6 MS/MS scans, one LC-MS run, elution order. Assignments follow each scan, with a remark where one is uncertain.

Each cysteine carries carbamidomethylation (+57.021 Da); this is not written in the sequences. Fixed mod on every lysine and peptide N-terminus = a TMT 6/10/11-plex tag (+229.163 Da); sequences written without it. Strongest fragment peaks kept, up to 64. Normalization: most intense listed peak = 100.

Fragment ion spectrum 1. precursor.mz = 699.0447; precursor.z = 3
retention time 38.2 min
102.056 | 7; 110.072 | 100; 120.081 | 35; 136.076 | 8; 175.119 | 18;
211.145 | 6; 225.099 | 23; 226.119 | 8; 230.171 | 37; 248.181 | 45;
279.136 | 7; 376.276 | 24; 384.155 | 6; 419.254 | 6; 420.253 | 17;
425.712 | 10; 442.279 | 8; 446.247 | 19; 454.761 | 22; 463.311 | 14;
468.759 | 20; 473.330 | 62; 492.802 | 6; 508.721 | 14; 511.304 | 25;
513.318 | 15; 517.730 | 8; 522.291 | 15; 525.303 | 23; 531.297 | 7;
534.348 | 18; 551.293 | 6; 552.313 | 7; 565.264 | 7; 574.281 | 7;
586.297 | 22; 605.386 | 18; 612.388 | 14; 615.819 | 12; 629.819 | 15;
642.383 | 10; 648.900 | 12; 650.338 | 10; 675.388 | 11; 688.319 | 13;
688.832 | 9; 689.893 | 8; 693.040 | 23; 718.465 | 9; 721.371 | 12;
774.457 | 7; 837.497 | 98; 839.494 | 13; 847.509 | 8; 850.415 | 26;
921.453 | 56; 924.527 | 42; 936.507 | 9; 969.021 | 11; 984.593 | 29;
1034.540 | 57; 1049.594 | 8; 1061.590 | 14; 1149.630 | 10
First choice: none found

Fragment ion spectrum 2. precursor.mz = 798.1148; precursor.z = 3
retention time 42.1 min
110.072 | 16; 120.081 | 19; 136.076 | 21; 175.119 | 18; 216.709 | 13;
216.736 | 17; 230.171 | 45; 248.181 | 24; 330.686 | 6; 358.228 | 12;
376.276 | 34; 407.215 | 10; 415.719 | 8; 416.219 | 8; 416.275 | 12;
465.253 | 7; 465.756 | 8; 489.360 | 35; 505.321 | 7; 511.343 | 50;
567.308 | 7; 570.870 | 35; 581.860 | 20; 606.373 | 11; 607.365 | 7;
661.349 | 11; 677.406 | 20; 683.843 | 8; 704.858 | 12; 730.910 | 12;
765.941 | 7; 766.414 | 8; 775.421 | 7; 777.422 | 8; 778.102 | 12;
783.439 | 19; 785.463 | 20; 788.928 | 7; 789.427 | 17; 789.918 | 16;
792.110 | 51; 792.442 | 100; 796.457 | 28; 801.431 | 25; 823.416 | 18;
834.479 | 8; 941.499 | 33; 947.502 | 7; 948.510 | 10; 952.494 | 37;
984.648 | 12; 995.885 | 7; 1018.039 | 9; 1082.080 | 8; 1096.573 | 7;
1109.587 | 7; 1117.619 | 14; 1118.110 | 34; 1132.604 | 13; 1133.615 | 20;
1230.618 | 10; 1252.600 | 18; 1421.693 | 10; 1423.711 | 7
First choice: QATVGDVNTDRPGLLDLK + a sodium ion in place of a proton (+21.982 Da) (site open)
Match probability: 40%
Alternative assignments: something unlisted (60%)
Assigned peaks:
- cleaved tag, 230.171
- b1, 358.228
- y1, 376.276
- y2, 489.360
- y8++, 570.870
- b11++, 704.858
- prec-H2O+++, 792.110
- prec-NH3+++, 792.442
- y12++, 796.457
- b6, 801.431
- b16++, 952.494
- y17++, 1018.039
- b10, 1252.600

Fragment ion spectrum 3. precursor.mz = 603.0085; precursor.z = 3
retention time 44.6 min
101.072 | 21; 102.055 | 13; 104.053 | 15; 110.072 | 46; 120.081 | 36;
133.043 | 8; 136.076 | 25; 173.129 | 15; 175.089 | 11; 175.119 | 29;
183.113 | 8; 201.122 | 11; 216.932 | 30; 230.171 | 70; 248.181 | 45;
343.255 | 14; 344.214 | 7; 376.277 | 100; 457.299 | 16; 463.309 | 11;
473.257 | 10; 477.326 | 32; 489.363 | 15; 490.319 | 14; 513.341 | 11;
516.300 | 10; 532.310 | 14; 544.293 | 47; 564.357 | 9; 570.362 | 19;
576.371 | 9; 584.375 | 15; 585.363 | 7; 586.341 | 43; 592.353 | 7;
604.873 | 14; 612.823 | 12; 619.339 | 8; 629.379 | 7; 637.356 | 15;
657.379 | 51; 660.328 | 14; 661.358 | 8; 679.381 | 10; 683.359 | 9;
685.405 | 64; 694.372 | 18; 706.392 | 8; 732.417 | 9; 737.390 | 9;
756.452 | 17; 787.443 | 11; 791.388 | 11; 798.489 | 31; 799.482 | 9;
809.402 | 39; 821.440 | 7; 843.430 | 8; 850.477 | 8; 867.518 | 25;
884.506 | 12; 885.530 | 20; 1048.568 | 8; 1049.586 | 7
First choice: NIEVLSLN(deam)GCTK
Match probability: 99%
Mass error: +4.1 ppm; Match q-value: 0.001; Taxon: Rattus norvegicus
Assigned peaks:
- imm(E), 102.055
- imm(C(cam)), 133.043
- cleaved tag, 230.171
- b1, 344.214
- y1, 376.277
- b2, 457.299
- y2, 477.326
- b3, 586.341
- y3-H2O, 619.339
- y3, 637.356
- b4, 685.405
- y4, 694.372
- y11++, 732.417
- y5-H2O, 791.388
- b5, 798.489
- y5, 809.402
- b6-H2O, 867.518
- b6, 885.530

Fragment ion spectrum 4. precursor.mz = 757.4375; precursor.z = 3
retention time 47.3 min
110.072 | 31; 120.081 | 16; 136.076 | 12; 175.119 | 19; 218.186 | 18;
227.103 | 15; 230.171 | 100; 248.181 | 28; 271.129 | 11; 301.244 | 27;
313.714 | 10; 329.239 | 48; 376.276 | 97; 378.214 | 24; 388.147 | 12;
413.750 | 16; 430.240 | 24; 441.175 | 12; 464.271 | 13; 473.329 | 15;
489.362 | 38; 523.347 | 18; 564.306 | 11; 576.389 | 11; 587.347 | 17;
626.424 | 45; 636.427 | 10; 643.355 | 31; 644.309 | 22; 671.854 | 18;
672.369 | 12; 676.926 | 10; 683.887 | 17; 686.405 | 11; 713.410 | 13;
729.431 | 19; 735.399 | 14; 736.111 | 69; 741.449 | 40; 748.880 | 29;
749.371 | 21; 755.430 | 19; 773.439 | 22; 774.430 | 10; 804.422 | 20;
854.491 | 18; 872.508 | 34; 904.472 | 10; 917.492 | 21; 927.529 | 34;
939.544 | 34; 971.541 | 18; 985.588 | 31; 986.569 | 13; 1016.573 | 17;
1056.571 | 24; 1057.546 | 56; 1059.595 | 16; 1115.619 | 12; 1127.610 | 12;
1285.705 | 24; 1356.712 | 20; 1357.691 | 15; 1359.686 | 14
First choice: QTQVSVLPEGGET(-h2o)PLFK
Match probability: 65%
Alternative assignments: QTQVSVLPEGGE(-h2o)TPLFK (15%); something unlisted (20%)
Assigned peaks, taking the likeliest candidate:
- imm(F), 120.081
- cleaved tag, 230.171
- y1, 376.276
- y2, 523.347
- y3, 636.427
- y10++, 643.355
- b4, 686.405
- b5-H2O, 755.430
- b5, 773.439
- b6-H2O, 854.491
- b6, 872.508
- b7, 985.588
- y8, 1059.595
- y10, 1285.705

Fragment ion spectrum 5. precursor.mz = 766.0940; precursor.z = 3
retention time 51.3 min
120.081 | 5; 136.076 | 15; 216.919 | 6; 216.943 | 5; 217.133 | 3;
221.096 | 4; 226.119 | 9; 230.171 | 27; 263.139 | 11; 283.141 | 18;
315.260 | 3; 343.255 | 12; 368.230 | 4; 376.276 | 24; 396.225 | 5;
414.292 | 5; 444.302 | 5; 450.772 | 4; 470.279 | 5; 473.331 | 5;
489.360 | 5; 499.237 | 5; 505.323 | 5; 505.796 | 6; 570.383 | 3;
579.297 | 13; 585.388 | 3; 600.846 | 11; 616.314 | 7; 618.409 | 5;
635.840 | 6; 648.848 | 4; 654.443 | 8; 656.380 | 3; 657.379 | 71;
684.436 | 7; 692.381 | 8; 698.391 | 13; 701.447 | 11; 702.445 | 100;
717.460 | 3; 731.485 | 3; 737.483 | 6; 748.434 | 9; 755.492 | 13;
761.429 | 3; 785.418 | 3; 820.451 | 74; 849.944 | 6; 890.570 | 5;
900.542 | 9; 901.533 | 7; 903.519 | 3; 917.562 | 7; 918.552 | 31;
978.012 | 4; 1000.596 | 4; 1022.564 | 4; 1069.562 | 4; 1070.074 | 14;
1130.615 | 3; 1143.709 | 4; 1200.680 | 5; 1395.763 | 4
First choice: LAQDPFPLYPGEVLEK plus a sodium ion in place of a proton (+21.982 Da), site not determined
Match probability: 90%
Taxon: Rattus norvegicus
Assigned peaks:
- imm(F), 120.081
- imm(Y), 136.076
- cleaved tag, 230.171
- a1, 315.260
- b1, 343.255
- y1, 376.276
- b2, 414.292
- y2, 505.323
- y3, 618.409
- b4, 657.379
- y10++, 698.391
- y4, 717.460
- y12++, 820.451
- y7, 1022.564
- y10, 1395.763

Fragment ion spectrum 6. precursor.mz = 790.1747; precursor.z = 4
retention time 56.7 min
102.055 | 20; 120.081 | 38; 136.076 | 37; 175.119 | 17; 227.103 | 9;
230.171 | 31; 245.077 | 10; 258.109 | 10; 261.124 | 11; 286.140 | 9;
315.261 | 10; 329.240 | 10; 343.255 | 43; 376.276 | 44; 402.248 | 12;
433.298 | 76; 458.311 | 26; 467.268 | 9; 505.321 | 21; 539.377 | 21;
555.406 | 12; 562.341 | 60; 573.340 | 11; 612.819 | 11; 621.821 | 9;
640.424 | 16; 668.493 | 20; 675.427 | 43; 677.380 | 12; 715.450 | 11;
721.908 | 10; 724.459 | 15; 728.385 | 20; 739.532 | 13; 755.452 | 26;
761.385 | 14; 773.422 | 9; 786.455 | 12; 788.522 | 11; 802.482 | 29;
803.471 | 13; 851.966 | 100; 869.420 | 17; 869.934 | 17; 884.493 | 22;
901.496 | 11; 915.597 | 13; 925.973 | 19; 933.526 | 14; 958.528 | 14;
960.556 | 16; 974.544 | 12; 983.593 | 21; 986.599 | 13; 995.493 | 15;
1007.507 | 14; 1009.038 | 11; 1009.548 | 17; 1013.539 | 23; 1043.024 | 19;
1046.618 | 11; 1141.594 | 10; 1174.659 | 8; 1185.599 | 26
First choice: IPVTDEEQTNVPYIYAIGDILEGK and a sodium ion in place of a proton (+21.982 Da), position not fixed by the fragments
Match probability: 90%
Taxon: Rattus norvegicus
Assigned peaks:
- imm(E), 102.055
- imm(Y), 136.076
- cleaved tag, 230.171
- internal DE, 245.077
- internal EQ, 258.109
- internal PY, 261.124
- a1, 315.261
- b1, 343.255
- y1, 376.276
- y2, 433.298
- b3, 539.377
- y3, 562.341
- b4, 640.424
- y4, 675.427
- y11++, 721.908
- b5, 755.452
- y13++, 851.966
- b6, 884.493
- y14++, 901.496
- y15++, 958.528
- y16++, 1009.038
- y16++ 13C, 1009.548
- b7, 1013.539
- b8, 1141.594

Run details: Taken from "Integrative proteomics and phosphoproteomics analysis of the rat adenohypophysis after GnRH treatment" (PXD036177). Sample: Rattus norvegicus. Conditions of this sample: material: adenohypophysis; multiplexed conditions: negative control and GnRH (gonadorelin) treated. Digested with trypsin. Instrument used: Q Exactive HF. Fragmentation used: HCD.